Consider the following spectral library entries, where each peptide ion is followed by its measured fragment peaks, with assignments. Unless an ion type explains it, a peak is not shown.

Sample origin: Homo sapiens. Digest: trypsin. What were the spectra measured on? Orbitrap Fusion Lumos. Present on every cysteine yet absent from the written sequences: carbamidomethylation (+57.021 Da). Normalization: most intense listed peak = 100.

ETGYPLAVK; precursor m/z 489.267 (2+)
129.1018	7	y1-H2O
130.0854	7	y1-NH3
136.0750	100	Imm-Y
147.1123	9	y1
183.1486	8	int. PL-CO
211.1429	9	int. PL
213.0860	11	b2-H2O
246.1798	9	y2
264.1804	9	y5++
282.1806	24	int. PLA
317.2171	10	y3
381.2498	14	int. PLAV
430.3014	7	y4
527.3545	45	y5
Estimated confidence: high, 99%